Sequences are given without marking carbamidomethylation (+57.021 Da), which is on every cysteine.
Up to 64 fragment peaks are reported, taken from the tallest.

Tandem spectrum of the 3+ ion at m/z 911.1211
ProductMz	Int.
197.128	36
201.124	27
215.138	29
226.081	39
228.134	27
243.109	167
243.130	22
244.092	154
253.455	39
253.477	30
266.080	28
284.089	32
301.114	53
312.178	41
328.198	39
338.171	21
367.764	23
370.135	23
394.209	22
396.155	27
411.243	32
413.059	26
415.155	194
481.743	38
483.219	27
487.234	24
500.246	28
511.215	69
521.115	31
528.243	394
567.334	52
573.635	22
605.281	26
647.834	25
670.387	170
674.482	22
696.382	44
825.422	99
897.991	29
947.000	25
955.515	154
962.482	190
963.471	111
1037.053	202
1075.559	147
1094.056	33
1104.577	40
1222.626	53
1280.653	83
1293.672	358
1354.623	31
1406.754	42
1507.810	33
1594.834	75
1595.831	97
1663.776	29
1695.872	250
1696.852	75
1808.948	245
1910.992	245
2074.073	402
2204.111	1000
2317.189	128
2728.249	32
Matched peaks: [(197.128, "int. TL-H2O"), (215.138, "int. TL"), (226.081, "b2-H2O"), (228.134, "int. NI"), (243.109, "int. AGN"), (244.092, "b2"), (301.114, "b3"), (312.178, "y2"), (396.155, "int. MYT"), (411.243, "y3"), (415.155, "b4"), (481.743, "y8(2+)"), (500.246, "a5"), (511.215, "b5-NH3"), (528.243, "b5"), (567.334, "y5"), (696.382, "y6"), (825.422, "y7"), (947.000, "y17-NH3(2+)"), (955.515, "y17(2+)"), (962.482, "y8"), (1037.053, "y18(2+)"), (1075.559, "y9"), (1094.056, "y19-NH3(2+)"), (1222.626, "y10"), (1293.672, "y11"), (1406.754, "y12"), (1507.810, "y13"), (1594.834, "y14"), (1595.831, "y14 M+1"), (1695.872, "y15"), (1808.948, "y16"), (2204.111, "y19"), (2317.189, "y20")]
Leading candidate: [Carbamyl]-EAGNIMYTLTSTIAFLHEEGVVHR
How sure: strong
Runners-up: none
PTMs: carbamylation on the N-terminus
Theoretical neutral mass: 2730.3436 Da
Error: -0.8 ppm
Backbone bonds with an ion: 20 of 23
Measured neutral mass: 2730.341 Da

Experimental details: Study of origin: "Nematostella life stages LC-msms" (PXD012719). The biological material was derived from Nematostella vectensis. Proteolysis was carried out with trypsin. Which instrument? Q Exactive. Note that fragments of known charge are reported as if singly charged.